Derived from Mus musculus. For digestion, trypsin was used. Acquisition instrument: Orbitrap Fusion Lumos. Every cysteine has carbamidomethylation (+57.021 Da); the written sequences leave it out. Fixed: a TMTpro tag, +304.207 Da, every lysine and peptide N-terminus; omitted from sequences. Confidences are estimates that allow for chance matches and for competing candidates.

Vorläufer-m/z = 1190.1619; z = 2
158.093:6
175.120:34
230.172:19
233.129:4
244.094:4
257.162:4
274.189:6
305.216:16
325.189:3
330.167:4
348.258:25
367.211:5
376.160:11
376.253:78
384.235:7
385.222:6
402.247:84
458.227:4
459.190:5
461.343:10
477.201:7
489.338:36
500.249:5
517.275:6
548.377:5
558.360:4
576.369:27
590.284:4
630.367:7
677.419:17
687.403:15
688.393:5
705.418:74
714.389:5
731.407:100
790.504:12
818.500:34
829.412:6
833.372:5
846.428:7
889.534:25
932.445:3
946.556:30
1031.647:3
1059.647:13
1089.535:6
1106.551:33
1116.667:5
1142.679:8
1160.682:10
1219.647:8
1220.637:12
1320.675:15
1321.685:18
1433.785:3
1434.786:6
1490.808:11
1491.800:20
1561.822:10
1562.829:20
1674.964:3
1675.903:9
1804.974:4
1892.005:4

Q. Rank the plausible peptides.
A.
1) ALSEIAGITLPYDTLDQVR - 0.99

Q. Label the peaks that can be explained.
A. 158.093 = y1-NH3, 175.120 = y1, 244.094 = DQ internal, 257.162 = y2-NH3, 274.189 = y2, 305.216 = whole tag, 330.167 = LSE internal, 348.258 = a1, 376.253 = b1, 384.235 = y3-H2O, 385.222 = y3-NH3, 402.247 = y3, 458.227 = TLDQ internal, 461.343 = a2, 477.201 = PYDT internal, 489.338 = b2, 500.249 = y4-NH3, 517.275 = y4, 548.377 = a3, 558.360 = b3-H2O, 576.369 = b3, 590.284 = PYDTL internal, 630.367 = y5, 677.419 = a4, 687.403 = b4-H2O, 705.418 = b4, 714.389 = y6-NH3, 731.407 = y6, 790.504 = a5, 818.500 = b5, 829.412 = y7-NH3, 846.428 = y7, 889.534 = b6, 946.556 = b7, 1031.647 = a8, 1059.647 = b8, 1089.535 = y9-NH3, 1106.551 = y9, 1142.679 = b9-H2O, 1160.682 = b9, 1219.647 = y10, 1320.675 = y11, 1321.685 = y11 M+1, 1433.785 = y12, 1490.808 = y13, 1561.822 = y14

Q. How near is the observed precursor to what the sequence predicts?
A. The deviation from the calculated m/z of 1190.1582 is +3.1 ppm.